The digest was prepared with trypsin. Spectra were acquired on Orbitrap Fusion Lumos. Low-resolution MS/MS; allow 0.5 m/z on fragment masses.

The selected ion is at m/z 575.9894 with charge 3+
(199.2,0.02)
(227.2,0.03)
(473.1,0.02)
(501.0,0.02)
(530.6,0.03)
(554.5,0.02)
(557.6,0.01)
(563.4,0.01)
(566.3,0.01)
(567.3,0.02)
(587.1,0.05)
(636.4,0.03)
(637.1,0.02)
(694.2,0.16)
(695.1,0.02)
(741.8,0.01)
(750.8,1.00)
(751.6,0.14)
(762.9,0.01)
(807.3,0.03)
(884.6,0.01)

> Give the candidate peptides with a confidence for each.
LILDVIDGDSHLFIR
Est. probability: 99%
Alternative assignments: -

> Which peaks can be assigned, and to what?
| m/z | ion |
|---|---|
| 750.8 | y13²⁺ |
| 694.2 | y12²⁺ |
| 587.1 | y10²⁺ |
| 530.6 | y9²⁺ |
| 227.2 | b2 |
| 636.4 | y11²⁺ |
| 807.3 | y14²⁺ |
| 501.0 | y13³⁺ |
| 554.5 | b5 |
| 199.2 | a2 |

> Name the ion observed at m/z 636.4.
The identity of the m/z 636.4 peak is y11²⁺: the last 11 residues (VIDGDSHLFIR), charge 2+.

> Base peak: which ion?
What appears at m/z 750.8 is y13²⁺, namely the last 13 residues (LDVIDGDSHLFIR), charge 2+.

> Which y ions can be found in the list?
y9, y10, y11, y12, y13 and y14.

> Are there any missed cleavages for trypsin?
There are none.